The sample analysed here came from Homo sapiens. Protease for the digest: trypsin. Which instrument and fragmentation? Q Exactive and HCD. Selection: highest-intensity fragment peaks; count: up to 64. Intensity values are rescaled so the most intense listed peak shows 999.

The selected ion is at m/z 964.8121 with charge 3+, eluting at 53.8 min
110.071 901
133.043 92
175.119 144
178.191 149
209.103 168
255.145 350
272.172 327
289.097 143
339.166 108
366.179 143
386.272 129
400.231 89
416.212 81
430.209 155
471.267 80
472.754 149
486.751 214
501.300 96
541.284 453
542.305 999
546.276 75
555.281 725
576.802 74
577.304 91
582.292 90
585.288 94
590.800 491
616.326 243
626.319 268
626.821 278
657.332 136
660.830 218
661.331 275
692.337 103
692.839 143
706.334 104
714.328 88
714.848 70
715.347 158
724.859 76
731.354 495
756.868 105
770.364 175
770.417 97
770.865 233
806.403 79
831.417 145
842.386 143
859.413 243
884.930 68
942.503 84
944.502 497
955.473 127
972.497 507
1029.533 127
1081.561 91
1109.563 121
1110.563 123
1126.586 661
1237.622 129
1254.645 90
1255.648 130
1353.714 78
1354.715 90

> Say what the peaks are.
175.119 (y1 +R) | 272.172 (y2 +P) | 400.231 (y3 +Q) | 471.267 (y4 +A) | 542.305 (y5 +A) | 657.332 (y6 +D) | 770.417 (y7 +L) | 942.503 (y9 +AT) | 1029.533 (y10 +S) | 1126.586 (y11 +P) | 1254.645 (y12 +Q) | 1353.714 (y13 +V) | 386.272 (b1 +(tmt)-R) | 501.300 (b2 +D) | 616.326 (b3 +D) | 731.354 (b4 +D) | 366.179 (b4 2+) | 859.413 (b6 +GA) | 430.209 (b6 2+) | 972.497 (b7 +L) | 486.751 (b7 2+) | 1109.563 (b8 +H) | 555.281 (b8 2+) | 590.800 (b9 2+ +A) | 626.319 (b10 2+ +A) | 706.334 (b11 2+ +C(cam)) | 770.364 (b12 2+ +Q) | 255.145 (y2-NH3) | 1237.622 (y12-NH3) | 714.328 (b4-NH3) | 842.386 (b6-NH3) | 955.473 (b7-NH3) | 546.276 (b8-H2O 2+) | 582.292 (b9-NH3 2+) | 831.417 (a6) | 944.502 (a7) | 1081.561 (a8) | 209.103 (int(HA)) | 289.097 (int(C(cam)Q)) | 585.288 (int(PSATLD)) | 110.071 (Imm-H) | 133.043 (Imm-C(cam)) | 626.821 (b10 2+ 13C) | 770.865 (b12 2+ 13C) | 1110.563 (b8 13C) | 1255.648 (y12 13C) | 1354.715 (y13 13C)

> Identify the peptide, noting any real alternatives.
(tmt)-RDDDGALHAAC(cam)QVQPSATLDAAQPR
ID confidence: 99%
Competing matches: -

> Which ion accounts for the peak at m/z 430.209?
The peak at m/z 430.209 belongs to b6 2+, i.e. the first 6 residues (RDDDGA), charge 2+.

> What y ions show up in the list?
y1, y2, y3, y4, y5, y6, y7, y9, y10, y11, y12 and y13.

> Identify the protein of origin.
Extracellular superoxide dismutase [Cu-Zn] (SOD3, P08294), residues 53 to 77.